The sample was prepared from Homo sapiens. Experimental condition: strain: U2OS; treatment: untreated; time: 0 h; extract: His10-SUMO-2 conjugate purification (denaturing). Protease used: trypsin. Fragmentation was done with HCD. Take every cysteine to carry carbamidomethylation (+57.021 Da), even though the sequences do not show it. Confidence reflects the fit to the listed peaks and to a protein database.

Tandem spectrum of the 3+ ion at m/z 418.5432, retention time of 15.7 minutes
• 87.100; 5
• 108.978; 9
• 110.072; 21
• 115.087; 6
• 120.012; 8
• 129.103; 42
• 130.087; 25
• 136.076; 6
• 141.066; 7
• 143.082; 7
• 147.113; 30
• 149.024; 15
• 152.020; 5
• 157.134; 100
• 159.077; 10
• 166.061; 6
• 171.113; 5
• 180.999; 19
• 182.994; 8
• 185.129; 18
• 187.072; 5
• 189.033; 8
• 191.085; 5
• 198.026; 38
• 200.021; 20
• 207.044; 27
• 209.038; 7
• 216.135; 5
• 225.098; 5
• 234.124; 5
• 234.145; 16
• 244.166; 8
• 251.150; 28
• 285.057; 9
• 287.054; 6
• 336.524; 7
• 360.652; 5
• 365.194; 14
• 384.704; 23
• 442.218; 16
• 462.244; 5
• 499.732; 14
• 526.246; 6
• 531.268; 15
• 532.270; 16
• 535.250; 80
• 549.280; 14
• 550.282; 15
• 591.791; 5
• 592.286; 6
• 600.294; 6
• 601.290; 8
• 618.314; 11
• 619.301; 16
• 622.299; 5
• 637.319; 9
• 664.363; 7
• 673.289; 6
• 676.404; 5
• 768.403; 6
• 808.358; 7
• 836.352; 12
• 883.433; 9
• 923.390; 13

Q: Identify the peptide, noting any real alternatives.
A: AIADDQRSYSK [99%]

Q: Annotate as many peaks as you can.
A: y1-H2O at 129.10, y1-NH3 at 130.09, imm Y at 136.08, y1 at 147.11, a2 at 157.13, b2 at 185.13, y2-H2O at 216.14, y2 at 234.15, y6++ at 384.70, y7++ at 442.22, y8++ at 499.73, y9-H2O++ at 526.25, y9++ at 535.25, y10++ at 591.79, y6 at 768.40, y7 at 883.43

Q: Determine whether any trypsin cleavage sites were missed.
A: 1: after R7.

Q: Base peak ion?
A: What appears at m/z 157.134 is a2, namely the first 2 residues (AI), charge 1+, minus CO.